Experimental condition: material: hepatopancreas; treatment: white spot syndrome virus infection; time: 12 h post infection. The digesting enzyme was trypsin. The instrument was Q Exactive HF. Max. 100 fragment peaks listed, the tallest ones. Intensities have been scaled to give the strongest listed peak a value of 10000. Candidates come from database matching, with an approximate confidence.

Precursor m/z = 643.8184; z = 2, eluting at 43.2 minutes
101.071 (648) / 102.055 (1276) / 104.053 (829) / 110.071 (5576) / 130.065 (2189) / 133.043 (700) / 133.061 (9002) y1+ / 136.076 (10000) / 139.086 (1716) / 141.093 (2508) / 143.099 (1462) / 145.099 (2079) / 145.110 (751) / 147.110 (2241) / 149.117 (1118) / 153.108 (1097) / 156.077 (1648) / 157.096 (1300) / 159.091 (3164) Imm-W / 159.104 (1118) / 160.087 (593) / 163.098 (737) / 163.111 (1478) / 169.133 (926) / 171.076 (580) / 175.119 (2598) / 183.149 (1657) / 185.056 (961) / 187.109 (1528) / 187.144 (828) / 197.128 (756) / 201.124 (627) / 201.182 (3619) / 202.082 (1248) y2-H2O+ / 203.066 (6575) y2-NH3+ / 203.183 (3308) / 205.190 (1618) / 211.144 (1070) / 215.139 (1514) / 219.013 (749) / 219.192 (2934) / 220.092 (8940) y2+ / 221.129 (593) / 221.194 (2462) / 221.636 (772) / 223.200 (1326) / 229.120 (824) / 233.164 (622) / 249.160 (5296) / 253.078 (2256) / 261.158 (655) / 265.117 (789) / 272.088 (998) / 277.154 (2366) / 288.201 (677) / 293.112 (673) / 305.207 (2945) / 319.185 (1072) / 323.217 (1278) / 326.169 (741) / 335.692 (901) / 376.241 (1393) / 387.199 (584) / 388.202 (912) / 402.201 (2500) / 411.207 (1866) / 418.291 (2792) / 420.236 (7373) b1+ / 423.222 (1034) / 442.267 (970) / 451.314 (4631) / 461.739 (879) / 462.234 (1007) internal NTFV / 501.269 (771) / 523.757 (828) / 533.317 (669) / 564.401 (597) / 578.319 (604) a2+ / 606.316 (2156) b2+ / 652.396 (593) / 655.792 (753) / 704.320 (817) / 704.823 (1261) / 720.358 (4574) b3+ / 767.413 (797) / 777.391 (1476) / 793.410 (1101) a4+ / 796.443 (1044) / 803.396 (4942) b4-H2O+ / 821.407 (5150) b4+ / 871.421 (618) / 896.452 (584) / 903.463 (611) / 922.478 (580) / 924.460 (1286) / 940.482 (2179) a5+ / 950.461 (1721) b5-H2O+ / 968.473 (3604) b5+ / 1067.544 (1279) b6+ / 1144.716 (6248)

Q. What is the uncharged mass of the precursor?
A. 1285.622 Da [(m/z − 1.00728) × 2].

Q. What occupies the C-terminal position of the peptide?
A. N = asparagine.

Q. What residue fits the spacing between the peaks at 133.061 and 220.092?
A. Gap: 87.031 | Match: serine (S) | Residue mass: 87.032

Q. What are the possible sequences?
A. (itraq8)-DWNTFVSN
Assignment confidence: near certain, 99%

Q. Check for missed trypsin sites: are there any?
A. Zero missed sites.

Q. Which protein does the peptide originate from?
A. Hemocyanin subunit L2 (C7M84_018727, A0A3R7NPL9), residues 118 to 125 (other genes whose proteins hold it: 8).

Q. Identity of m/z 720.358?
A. Peak at m/z 720.358, assigned b3+: the first 3 residues (DWN), charge 1+.

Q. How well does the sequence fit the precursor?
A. Taking 643.8196 as the calculated m/z, the error equals -1.8 ppm.